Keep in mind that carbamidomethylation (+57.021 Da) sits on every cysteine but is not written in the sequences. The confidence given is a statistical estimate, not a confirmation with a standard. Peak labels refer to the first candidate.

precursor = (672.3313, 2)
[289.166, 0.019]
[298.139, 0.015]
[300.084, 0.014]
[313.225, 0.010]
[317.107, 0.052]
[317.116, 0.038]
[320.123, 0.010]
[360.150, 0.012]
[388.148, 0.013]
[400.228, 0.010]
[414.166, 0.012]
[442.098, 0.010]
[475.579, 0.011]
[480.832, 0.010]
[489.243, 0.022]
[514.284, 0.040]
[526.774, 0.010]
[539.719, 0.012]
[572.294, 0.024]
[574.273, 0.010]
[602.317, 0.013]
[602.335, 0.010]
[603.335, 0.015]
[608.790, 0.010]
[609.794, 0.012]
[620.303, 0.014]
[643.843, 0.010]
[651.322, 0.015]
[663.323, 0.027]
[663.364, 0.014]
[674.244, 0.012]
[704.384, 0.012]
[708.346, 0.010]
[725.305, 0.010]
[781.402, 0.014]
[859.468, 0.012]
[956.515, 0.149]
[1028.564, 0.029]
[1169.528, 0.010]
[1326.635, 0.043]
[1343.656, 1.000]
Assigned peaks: 289.166 is y2; 489.243 is y4; 602.317 is y5; 859.468 is y7; 956.515 is y8; 514.284 is y9(2+); 317.107 is b3; 388.148 is b4; 1169.528 is b11; 620.303 is y11-17(2+); 300.084 is b3-17; 725.305 is b7-17; 360.150 is a4; 663.323 is prec-18(2+); 1343.656 is prec; 298.139 is int APE; 313.225 is int KIA
Top hit: SNDAPEKIAENR
Estimated probability: 0.99
Mods: none | Chemical formula: C54H90N18O22 | Calculated monoisotopic mass: 1342.6477 Da | Mass error: +0.3 ppm | Matched intensity: 80% | Bond coverage: 7 of 11 | Protein's organism: Brucella abortus | Stretches of unproven order: S1-D3, E6-K7, A9-E10

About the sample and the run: Sample: Brucella abortus. Recorded for this sample: material: cell lysate; extract: Strep-tag affinity pull-down of MpcA (MagStrep XT beads). The peptides come from proteins digested with trypsin. Measurements were performed with timsTOF Pro as the instrument.